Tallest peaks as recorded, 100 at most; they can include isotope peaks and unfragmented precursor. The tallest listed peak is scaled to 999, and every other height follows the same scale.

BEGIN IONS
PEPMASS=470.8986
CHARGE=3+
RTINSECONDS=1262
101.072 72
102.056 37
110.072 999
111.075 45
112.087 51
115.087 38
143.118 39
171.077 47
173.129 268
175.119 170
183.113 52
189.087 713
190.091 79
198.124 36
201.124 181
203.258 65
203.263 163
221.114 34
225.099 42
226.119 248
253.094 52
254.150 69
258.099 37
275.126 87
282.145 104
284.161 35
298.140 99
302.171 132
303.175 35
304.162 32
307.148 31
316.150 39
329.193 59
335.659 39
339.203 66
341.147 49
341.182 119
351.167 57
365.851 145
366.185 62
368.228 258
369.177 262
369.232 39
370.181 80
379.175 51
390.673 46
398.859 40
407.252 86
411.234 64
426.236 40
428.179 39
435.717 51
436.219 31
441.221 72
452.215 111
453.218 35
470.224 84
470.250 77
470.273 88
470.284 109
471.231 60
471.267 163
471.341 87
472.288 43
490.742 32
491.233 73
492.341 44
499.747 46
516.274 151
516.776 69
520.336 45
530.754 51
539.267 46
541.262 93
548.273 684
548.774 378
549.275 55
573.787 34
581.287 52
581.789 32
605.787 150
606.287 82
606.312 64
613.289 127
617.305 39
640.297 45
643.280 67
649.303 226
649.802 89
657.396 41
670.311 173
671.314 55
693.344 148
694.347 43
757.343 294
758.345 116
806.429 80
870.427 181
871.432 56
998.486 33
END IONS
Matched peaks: 175.119 y1, 613.289 y5, 307.148 y5 2+, 670.311 y6, 335.659 y6 2+, 757.343 y7, 379.175 y7 2+, 870.427 y8, 435.717 y8 2+, 998.486 y9, 499.747 y9 2+, 548.273 y10 2+, 365.851 y10 3+, 605.787 y11 2+, 649.303 y12 2+, 201.124 b2, 316.150 b3, 541.262 b5, 606.312 y6-CH4SO, 693.344 y7-CH4SO, 806.429 y8-CH4SO, 490.742 y9-H2O 2+, 491.233 y9-NH3 2+, 516.274 y10-CH4SO 2+, 539.267 y10-H2O 2+, 573.787 y11-CH4SO 2+, 617.305 y12-CH4SO 2+, 640.297 y12-H2O 2+, 183.113 b2-H2O, 298.140 b3-H2O, 173.129 a2, 198.124 int(PQ-CO), 226.119 int(PQ), 339.203 int(PQL), 341.147 int(DPQ), 426.236 int(PQLS), 428.179 int(SDPQ), 101.072 Q immonium, 110.072 H immonium, 112.087 R-NH3 immonium, 111.075 H immonium M+1, 366.185 y10 3+ M+1, 436.219 y8 2+ M+1, 516.776 y10-CH4SO 2+ M+1, 548.774 y10 2+ M+1, 549.275 y10 2+ M+2, 606.287 y11 2+ M+1, 649.802 y12 2+ M+1, 671.314 y6 M+1, 694.347 y7-CH4SO M+1, 758.345 y7 M+1, 871.432 y8 M+1
Proposed sequence: LSDPQLSGPGHM[Oxidation]R (99%)
Modified residues: oxidation on M12; Formula: C58H95N19O20S; Error: +1.3 ppm; Intensity explained: 61%; From protein: Arginine-glutamic acid dipeptide repeats protein (RERE, Q9P2R6); Protein positions: 1217-1229; Order not shown by the fragments: P9-M12

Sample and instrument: Origin (species): Homo sapiens. The sample: strain: U2OS; material: cells; method: Q Exactive HF; fraction: F2. Digestion was done with trypsin. Peptide fragmentation: HCD.